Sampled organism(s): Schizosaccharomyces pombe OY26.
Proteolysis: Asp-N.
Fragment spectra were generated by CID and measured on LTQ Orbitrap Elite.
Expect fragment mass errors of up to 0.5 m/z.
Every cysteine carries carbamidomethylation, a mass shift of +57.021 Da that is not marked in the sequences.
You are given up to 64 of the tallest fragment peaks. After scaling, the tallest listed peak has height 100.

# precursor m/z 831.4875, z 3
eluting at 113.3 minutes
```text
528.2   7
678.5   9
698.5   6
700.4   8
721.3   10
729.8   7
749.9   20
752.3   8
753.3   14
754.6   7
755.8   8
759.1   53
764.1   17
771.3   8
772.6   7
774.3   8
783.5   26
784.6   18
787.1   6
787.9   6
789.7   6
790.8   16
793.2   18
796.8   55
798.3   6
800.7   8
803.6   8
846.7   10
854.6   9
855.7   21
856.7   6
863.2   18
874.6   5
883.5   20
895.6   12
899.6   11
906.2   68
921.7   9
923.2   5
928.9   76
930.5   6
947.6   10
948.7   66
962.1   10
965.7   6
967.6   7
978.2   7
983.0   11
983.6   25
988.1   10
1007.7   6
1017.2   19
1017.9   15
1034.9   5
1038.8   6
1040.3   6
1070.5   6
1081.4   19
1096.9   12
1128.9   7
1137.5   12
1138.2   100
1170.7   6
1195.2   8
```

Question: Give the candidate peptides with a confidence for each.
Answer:
1. DGQNLATTQQLKVQIAPLLKIIS - 0.99

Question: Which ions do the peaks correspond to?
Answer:
783.5 y7
854.6 y8 +A
967.6 y9 +I
947.6 y17^2+
983.6 y18^2+ +A
1096.9 y20^2+ +NL
528.2 b5
700.4 b7 +AT
1170.7 b11
855.7 b16^2+
1017.2 b19^2+ +PLL
1081.4 b20^2+ +K
721.3 b20^3+
759.1 b21^3+ +I
796.8 b22^3+ +I
774.3 y21^3+ or y14-17^2+
846.7 y15^2+ or b16-18^2+

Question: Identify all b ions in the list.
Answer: b5, b7, b11, b16, b19, b20, b21 and b22.

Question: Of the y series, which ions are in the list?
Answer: y7, y8, y9, y17, y18 and y20.